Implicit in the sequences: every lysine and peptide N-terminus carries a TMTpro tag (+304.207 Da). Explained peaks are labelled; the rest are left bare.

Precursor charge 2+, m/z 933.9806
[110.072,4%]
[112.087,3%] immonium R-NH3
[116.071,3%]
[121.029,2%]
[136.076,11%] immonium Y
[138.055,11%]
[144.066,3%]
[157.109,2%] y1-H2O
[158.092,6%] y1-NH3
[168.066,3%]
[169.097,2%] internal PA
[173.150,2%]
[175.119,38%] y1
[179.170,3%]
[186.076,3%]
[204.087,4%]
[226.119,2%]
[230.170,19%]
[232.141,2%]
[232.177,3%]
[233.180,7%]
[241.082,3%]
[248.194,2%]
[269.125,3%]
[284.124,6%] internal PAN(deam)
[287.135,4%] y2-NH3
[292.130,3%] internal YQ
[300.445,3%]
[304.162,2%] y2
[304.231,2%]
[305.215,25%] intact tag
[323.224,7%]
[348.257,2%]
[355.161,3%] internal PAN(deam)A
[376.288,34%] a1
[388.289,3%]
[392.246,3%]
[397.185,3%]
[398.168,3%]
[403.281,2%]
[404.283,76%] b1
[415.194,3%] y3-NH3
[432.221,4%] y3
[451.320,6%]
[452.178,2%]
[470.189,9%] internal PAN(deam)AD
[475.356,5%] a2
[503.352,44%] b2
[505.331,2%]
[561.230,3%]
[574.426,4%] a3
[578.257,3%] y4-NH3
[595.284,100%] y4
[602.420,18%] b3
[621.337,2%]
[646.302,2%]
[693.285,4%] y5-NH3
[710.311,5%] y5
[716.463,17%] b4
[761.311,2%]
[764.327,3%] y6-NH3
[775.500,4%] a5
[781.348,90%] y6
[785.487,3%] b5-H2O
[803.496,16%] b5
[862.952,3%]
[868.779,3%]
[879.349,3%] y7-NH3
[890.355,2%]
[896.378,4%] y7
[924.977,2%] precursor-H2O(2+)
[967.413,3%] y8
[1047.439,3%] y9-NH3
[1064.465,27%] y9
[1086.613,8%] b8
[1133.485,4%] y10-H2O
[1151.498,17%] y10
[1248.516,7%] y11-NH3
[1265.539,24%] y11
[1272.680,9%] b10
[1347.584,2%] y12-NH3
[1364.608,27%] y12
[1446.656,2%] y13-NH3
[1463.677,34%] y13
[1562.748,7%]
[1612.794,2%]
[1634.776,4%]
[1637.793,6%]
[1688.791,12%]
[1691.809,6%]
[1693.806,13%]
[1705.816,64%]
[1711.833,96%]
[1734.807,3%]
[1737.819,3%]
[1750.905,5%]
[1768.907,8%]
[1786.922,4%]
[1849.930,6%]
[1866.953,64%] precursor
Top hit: VVVNSPAN(deam)ADYQER [confident]
Modified residues: deamidation on N8
Chemical formula: C74[13C]7H128N20[15N]2O28
Error: +1.2 ppm
Share of listed intensity explained: 68%
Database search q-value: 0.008
From protein: Isoform 2 of LIM domain-binding protein 3 (LDB3, O75112-2)
Taxon: Homo sapiens

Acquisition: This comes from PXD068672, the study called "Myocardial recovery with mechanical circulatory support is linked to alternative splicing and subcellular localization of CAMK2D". This one is from Homo sapiens. Sample details: material: left ventricular myocardium. Digested with trypsin. Analysis was carried out on Q Exactive HF-X. Where isotope peaks gave a fragment's charge, it was converted to its singly charged m/z.